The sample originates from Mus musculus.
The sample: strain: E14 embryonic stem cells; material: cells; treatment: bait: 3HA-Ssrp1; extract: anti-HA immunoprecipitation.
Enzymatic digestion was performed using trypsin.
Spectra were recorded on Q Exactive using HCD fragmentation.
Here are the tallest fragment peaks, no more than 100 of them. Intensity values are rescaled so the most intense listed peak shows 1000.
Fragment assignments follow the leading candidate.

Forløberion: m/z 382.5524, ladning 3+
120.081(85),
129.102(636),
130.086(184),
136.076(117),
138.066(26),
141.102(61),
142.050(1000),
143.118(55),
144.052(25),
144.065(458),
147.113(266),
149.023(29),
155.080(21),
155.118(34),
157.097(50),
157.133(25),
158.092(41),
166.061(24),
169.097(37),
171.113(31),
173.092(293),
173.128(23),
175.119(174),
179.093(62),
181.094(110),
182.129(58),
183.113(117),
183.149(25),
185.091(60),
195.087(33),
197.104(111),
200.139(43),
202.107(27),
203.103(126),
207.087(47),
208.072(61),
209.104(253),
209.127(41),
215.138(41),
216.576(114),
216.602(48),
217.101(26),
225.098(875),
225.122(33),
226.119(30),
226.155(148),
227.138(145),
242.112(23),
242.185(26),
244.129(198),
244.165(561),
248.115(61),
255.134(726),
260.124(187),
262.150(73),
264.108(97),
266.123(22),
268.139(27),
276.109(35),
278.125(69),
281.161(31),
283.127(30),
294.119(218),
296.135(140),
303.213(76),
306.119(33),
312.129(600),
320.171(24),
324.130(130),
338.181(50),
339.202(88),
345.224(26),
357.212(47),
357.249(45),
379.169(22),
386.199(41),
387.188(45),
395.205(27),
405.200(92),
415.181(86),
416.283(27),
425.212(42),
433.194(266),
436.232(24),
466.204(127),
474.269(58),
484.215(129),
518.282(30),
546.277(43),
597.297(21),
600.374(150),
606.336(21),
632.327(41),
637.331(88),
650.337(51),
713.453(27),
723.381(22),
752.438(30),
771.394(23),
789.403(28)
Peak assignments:
147.11,y1
244.17,y2
357.25,y3
600.37,y5
713.45,y6
209.10,b2
296.14,b3
433.19,b4
217.10,b4(2+)
546.28,b5
789.40,b7
395.21,b7(2+)
129.10,y1-18
130.09,y1-17
226.16,y2-18
227.14,y2-17
278.13,b3-18
415.18,b4-18
771.39,b7-18
386.20,b7-18(2+)
268.14,a3
405.20,a4
518.28,a5
320.17,int(SHI-18)
338.18,int(SHI)
339.20,int(ISK[Formyl]-18)
357.21,int(ISK[Formyl])
425.21,int(SHIS)
Proposed sequence: HASHISK[Formyl]LPK
Confidence: 85%
Runners-up: other (confidence 15%)
Modified residues: formylation on K7 | Precursor error: +0.1 ppm | Backbone bonds with an ion: 7 of 9 | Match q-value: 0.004 | Protein: Poly [ADP-ribose] polymerase 1 (Parp1, P11103) | Position in protein: 933-942 | Protein's organism: Mus musculus | Neutral mass: 1144.635 Da